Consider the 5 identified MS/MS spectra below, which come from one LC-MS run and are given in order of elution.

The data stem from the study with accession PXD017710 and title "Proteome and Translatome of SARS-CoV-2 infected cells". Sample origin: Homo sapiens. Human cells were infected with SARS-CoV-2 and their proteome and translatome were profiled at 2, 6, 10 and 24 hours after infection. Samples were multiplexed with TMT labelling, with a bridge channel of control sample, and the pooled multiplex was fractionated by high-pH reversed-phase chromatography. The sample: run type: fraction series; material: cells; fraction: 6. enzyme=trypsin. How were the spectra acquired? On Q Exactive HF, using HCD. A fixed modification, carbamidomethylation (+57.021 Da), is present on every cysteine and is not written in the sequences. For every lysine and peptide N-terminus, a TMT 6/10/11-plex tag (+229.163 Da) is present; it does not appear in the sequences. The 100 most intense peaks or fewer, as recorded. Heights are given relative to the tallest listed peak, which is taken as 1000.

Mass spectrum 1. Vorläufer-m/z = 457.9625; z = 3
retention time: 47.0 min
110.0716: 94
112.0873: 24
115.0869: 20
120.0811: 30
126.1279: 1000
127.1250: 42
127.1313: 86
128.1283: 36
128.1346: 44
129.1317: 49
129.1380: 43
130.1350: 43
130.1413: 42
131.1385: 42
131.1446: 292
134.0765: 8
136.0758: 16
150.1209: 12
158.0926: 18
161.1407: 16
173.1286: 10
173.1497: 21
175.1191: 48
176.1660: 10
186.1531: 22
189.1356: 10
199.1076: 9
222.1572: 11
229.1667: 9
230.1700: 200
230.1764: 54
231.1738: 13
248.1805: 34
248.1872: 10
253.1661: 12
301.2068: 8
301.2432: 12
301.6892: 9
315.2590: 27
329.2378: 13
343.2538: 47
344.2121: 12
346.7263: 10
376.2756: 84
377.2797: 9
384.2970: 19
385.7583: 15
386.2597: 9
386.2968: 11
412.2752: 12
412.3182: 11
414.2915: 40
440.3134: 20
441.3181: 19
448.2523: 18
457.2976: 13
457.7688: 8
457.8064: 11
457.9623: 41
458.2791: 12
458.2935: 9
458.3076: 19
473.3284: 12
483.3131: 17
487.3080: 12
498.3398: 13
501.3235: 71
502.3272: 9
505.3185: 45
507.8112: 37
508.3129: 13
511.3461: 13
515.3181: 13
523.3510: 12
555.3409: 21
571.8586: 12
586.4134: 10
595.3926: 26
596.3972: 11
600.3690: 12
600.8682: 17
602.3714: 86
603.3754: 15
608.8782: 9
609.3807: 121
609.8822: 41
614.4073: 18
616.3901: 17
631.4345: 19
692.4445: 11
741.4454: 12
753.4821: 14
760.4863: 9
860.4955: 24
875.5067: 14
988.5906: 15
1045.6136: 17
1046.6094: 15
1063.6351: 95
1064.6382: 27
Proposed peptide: LASLRPEK
Confidence: 99%
Modified residues: only the fixed ones | Intensity explained: 67% | Bond coverage: 7 of 7 | From protein: Mucin-16 (MUC16, Q8WXI7) | Residues whose order the peaks leave open: none
Marked peaks:
112.09	immonium R-NH3
126.13	reporter ion
127.13	reporter ion
127.13	reporter ion
128.13	reporter ion
128.13	reporter ion
129.13	reporter ion
129.14	reporter ion
130.14	reporter ion
130.14	reporter ion
131.14	reporter ion
131.14	reporter ion
230.17	cleaved tag
231.17	cleaved tag M+1
253.17	y2++
301.69	y3++
315.26	a1
343.25	b1
376.28	y1
377.28	y1 M+1
385.76	b5++
386.26	b5++ M+1
386.30	a2
414.29	b2
457.96	precursor+++
458.29	precursor+++ M+1
473.33	a3
483.31	b3-H2O
487.31	y2-H2O
501.32	b3
502.33	b3 M+1
505.32	y2
515.32	y7++
586.41	a4
602.37	y3
603.38	y3 M+1
614.41	b4
741.45	y4-NH3
753.48	b5-NH3

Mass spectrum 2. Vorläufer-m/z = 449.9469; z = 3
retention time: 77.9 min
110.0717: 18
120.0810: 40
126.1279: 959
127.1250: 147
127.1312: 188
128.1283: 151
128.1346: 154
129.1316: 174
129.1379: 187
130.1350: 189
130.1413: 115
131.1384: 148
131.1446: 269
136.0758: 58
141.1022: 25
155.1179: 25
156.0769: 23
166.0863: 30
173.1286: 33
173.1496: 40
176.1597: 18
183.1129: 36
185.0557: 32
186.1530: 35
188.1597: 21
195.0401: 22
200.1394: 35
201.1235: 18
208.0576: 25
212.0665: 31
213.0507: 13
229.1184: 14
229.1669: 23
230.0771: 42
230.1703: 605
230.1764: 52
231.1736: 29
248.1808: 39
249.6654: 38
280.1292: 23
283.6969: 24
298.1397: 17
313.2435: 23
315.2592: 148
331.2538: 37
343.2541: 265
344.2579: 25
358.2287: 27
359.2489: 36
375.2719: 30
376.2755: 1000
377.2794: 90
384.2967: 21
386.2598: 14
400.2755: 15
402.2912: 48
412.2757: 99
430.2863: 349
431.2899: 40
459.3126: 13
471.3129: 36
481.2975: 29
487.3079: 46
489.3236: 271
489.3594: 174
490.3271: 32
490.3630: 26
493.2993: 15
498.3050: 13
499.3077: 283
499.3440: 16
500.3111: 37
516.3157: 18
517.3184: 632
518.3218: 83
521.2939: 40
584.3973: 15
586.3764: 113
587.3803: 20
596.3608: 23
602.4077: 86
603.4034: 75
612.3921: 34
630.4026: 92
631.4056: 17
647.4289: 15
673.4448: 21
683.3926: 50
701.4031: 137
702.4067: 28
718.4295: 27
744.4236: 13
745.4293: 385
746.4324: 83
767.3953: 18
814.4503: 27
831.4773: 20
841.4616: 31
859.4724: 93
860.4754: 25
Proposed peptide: LSSLDNLK
Confidence: 99%
Modified residues: only the fixed ones | Intensity explained: 87% | Bond coverage: 7 of 7 | From protein: Cytoskeleton-associated protein 4 (CKAP4, Q07065) | Residues whose order the peaks leave open: none
Marked peaks:
126.13	reporter ion
127.13	reporter ion
127.13	reporter ion
128.13	reporter ion
128.13	reporter ion
129.13	reporter ion
129.14	reporter ion
130.14	reporter ion
130.14	reporter ion
131.14	reporter ion
131.14	reporter ion
173.13	internal-SL-CO
183.11	internal-SL-H2O
201.12	internal-SL
229.12	internal-LD
230.08	internal-DN
230.17	cleaved tag
231.17	cleaved tag M+1
315.26	a1
343.25	b1
344.26	b1 M+1
359.25	y1-NH3
376.28	y1
377.28	y1 M+1
402.29	a2
412.28	b2-H2O
430.29	b2
431.29	b2 M+1
489.32	a3
489.36	y2
490.33	a3 M+1
490.36	y2 M+1
499.31	b3-H2O
500.31	b3-H2O M+1
517.32	b3
518.32	b3 M+1
586.38	y3-NH3
587.38	y3-NH3 M+1
602.41	a4
603.40	y3
612.39	b4-H2O
630.40	b4
631.41	b4 M+1
701.40	y4-NH3
702.41	y4-NH3 M+1
718.43	y4
745.43	b5
746.43	b5 M+1
831.48	a6
841.46	b6-H2O
859.47	b6
860.48	b6 M+1

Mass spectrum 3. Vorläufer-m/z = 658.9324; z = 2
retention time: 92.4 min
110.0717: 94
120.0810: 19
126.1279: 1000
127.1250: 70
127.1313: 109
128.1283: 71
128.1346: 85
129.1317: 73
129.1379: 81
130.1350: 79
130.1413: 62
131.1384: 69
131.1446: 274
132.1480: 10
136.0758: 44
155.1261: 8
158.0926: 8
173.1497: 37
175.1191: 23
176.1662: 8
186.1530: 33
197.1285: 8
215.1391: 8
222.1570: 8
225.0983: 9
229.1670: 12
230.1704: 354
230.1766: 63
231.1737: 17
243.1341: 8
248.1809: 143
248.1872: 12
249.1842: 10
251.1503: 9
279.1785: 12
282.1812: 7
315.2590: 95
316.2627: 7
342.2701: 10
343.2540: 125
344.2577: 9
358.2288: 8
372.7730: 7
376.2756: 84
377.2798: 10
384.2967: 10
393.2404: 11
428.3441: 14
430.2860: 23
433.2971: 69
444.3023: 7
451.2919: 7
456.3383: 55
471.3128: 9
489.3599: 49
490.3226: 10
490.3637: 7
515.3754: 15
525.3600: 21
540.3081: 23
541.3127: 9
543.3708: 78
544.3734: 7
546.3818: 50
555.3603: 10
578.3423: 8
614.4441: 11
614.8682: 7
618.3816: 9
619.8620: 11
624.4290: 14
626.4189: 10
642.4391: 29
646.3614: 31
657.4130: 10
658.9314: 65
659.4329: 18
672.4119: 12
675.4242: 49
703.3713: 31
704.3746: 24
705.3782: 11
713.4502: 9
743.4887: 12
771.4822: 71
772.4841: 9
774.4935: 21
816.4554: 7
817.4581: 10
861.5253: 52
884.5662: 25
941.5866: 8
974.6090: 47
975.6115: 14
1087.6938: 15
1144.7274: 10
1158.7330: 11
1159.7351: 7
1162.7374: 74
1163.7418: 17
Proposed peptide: ILSVELGK
Confidence: 99%
Modified residues: only the fixed ones | Intensity explained: 76% | Bond coverage: 7 of 7 | From protein: Acyl-CoA (8-3)-desaturase (FADS1, O60427) | Residues whose order the peaks leave open: none
Marked peaks:
126.13	reporter ion
127.13	reporter ion
127.13	reporter ion
128.13	reporter ion
128.13	reporter ion
129.13	reporter ion
129.14	reporter ion
130.14	reporter ion
130.14	reporter ion
131.14	reporter ion
131.14	reporter ion
132.15	reporter ion M+1
230.17	cleaved tag
231.17	cleaved tag M+1
315.26	a1
316.26	a1 M+1
343.25	b1
344.26	b1 M+1
376.28	y1
377.28	y1 M+1
428.34	a2
433.30	y2
456.34	b2
515.38	a3
525.36	b3-H2O
543.37	b3
544.37	b3 M+1
546.38	y3
614.44	a4
624.43	b4-H2O
642.44	b4
657.41	y4-H2O
658.93	precursor++
659.43	precursor++ M+1
675.42	y4
743.49	a5
771.48	b5
772.48	b5 M+1
774.49	y5
861.53	y6
884.57	b6
941.59	b7
974.61	y7
975.61	y7 M+1

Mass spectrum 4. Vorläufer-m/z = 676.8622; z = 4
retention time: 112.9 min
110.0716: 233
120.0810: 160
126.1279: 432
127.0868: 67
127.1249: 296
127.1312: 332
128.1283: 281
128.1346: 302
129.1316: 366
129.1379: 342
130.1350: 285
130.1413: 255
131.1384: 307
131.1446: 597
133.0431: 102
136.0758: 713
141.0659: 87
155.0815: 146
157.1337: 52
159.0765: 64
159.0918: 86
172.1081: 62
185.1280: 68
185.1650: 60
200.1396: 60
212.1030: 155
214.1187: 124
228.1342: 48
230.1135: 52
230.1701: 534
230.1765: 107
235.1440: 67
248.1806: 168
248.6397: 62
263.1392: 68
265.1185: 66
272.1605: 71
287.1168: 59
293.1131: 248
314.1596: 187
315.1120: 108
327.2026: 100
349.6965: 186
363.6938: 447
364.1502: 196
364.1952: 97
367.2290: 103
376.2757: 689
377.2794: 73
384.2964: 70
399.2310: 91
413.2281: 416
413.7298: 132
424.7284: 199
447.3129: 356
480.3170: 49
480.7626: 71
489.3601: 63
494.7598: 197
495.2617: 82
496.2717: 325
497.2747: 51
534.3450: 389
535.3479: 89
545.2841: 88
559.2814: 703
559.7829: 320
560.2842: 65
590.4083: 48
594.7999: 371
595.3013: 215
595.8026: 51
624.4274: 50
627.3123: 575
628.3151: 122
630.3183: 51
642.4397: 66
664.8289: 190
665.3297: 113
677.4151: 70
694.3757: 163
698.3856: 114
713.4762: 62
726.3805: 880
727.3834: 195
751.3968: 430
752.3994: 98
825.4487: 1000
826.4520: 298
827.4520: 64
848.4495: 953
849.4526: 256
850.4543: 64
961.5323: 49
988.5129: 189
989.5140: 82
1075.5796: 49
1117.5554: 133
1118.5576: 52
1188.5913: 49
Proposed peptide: HEMVVYEAASAIVNLPGCSAK
Confidence: 99%
Modified residues: only the fixed ones | Intensity explained: 92% | Bond coverage: 17 of 20 | From protein: Coatomer subunit gamma-1 (COPG1, Q9Y678) | Residues whose order the peaks leave open: S10-V13
Marked peaks:
110.07	immonium H
126.13	reporter ion
127.09	internal-PG-CO
127.12	reporter ion
127.13	reporter ion
128.13	reporter ion
128.13	reporter ion
129.13	reporter ion
129.14	reporter ion
130.14	reporter ion
130.14	reporter ion
131.14	reporter ion
131.14	reporter ion
133.04	immonium C(cam)
136.08	immonium Y
141.07	internal-AS-H2O
155.08	internal-PG
157.13	internal-AI-CO
159.08	internal-AS
185.13	internal-AI
200.14	internal-NL-CO
212.10	internal-AAS-H2O
214.12	internal-VN
228.13	internal-NL
230.11	internal-AAS
230.17	cleaved tag
235.14	internal-VY-CO
248.64	b2++
263.14	internal-VY
265.12	internal-YE-CO
272.16	internal-SAI
293.11	internal-YE
314.16	b3++
315.11	internal-PGC
327.20	internal-IVN
363.69	b4++
364.15	internal-YEA
364.20	b4++ M+1
367.23	b1
376.28	y1
377.28	y1 M+1
413.23	b5++
413.73	b5++ M+1
424.73	y6++
447.31	y2
494.76	b6++
495.26	b6++ M+1
496.27	b2
497.27	b2 M+1
534.35	y3
535.35	y3 M+1
559.28	b7++
559.78	b7++ M+1
560.28	b7++ M+2
594.80	b8++
595.30	b8++ M+1
595.80	b8++ M+2
627.31	b3
628.32	b3 M+1
630.32	b9++
664.83	b10-H2O++
665.33	b10-H2O++ M+1
694.38	y4
698.39	a4
726.38	b4
727.38	b4 M+1
751.40	y5
752.40	y5 M+1
825.45	b5
826.45	b5 M+1
827.45	b5 M+2
848.45	y6
849.45	y6 M+1
850.45	y6 M+2
961.53	y7
988.51	b6
989.51	b6 M+1
1075.58	y8
1117.56	b7
1118.56	b7 M+1
1188.59	b8

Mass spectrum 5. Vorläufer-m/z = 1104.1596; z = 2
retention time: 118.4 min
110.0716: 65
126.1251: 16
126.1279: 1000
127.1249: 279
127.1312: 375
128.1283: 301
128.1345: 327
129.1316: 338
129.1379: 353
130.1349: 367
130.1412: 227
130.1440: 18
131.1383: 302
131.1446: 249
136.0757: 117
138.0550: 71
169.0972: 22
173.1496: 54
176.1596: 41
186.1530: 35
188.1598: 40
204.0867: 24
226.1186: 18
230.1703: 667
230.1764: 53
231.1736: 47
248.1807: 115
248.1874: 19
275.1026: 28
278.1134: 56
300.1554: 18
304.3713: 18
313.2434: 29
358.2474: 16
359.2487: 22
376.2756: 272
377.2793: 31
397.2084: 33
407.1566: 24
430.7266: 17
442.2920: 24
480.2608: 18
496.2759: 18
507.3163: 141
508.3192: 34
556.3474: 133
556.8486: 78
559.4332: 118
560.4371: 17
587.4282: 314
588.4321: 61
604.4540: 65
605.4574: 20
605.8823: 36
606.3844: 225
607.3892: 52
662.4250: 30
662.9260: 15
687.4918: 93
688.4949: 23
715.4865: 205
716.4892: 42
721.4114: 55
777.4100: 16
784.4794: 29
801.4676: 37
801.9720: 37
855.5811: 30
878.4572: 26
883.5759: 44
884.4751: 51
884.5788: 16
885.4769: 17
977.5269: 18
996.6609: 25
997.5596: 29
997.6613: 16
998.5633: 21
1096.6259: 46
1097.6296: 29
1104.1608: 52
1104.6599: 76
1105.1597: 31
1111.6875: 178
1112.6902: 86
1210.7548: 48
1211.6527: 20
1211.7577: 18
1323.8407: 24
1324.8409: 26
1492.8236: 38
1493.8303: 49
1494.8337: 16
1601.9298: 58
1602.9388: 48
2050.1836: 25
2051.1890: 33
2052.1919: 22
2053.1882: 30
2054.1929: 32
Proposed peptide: KQPALDVLYDVMK
Confidence: 99%
Modified residues: only the fixed ones | Intensity explained: 89% | Bond coverage: 11 of 12 | From protein: Eukaryotic translation initiation factor 3 subunit A (EIF3A, Q14152) | Residues whose order the peaks leave open: P3-A4
Marked peaks:
126.13	reporter ion
126.13	reporter ion
127.12	reporter ion
127.13	reporter ion
128.13	reporter ion
128.13	reporter ion
129.13	reporter ion
129.14	reporter ion
130.13	reporter ion
130.14	reporter ion
130.14	reporter ion
131.14	reporter ion
131.14	reporter ion
136.08	immonium Y
169.10	internal-PA
226.12	internal-QP
230.17	cleaved tag
231.17	cleaved tag M+1
300.16	internal-ALD
359.25	y1-NH3
376.28	y1
377.28	y1 M+1
397.21	internal-PALD
496.28	internal-PALDV
507.32	y2
508.32	y2 M+1
556.35	b6++
556.85	b6++ M+1
559.43	a1
560.44	a1 M+1
587.43	b1
588.43	b1 M+1
605.88	b7++
606.38	y3
607.39	y3 M+1
662.43	b8++
662.93	b8++ M+1
687.49	a2
688.49	a2 M+1
715.49	b2
716.49	b2 M+1
721.41	y4
801.47	b10++
801.97	b10++ M+1
855.58	a4
883.58	b4
884.48	y5
884.58	b4 M+1
885.48	y5 M+1
996.66	b5
997.56	y6
997.66	b5 M+1
998.56	y6 M+1
1096.63	y7
1097.63	y7 M+1
1104.16	precursor++
1104.66	precursor++ M+1
1105.16	precursor++ M+2
1111.69	b6
1112.69	b6 M+1
1210.75	b7
1211.65	y8
1211.76	b7 M+1
1323.84	b8
1324.84	b8 M+1
1492.82	y11
1493.83	y11 M+1
1494.83	y11 M+2
1601.93	b10
1602.94	b10 M+1